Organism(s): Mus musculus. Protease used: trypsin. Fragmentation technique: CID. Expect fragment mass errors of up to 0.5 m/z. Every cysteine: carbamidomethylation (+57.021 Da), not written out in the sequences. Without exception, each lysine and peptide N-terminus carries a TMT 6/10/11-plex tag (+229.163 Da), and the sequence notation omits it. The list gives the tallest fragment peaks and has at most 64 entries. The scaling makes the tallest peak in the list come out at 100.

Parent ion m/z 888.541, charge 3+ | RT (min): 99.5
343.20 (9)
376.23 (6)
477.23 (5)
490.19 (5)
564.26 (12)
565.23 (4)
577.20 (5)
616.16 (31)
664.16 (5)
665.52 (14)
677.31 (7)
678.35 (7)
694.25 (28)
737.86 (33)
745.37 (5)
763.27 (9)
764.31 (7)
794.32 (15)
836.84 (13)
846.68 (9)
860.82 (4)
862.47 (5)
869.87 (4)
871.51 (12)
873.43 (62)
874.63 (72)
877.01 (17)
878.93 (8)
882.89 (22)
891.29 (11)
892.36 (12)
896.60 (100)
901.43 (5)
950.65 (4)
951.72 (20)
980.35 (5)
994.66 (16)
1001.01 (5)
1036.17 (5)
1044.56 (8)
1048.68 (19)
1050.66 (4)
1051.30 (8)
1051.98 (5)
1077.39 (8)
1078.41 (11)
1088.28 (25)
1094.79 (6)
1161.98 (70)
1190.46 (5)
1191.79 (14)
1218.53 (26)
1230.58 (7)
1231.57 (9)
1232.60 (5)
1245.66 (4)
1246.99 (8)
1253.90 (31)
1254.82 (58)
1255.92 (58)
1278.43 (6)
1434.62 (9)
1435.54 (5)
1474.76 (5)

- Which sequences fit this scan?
  IFSSVQWLSGVKPVLSTK [99%]

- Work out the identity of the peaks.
  376.23 → y1 +K
477.23 → y2 +T
564.26 → y3 +S
677.31 → y4 +L
873.43 → y6 +PV
616.16 → y7^2 +K
665.52 → y8^2 +V
694.25 → y9^2 +G
737.86 → y10^2 +S
794.32 → y11^2 +L
343.20 → b1 +I
490.19 → b2 +F
577.20 → b3 +S
763.27 → b5 +SV
891.29 → b6 +Q
1050.66 → b15^2
745.37 → b5-H2O
874.63 → b6-NH3
882.89 → prec-H2O^3
565.23 → y3 M+1

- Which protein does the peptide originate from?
  (E3-independent) E2 ubiquitin-conjugating enzyme UBE2O (Ube2o, Q6ZPJ3), residues 267 to 284.

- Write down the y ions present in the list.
  y1, y2, y3, y4, y6, y7, y8, y9, y10 and y11.

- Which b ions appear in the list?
  b1, b2, b3, b5, b6 and b15.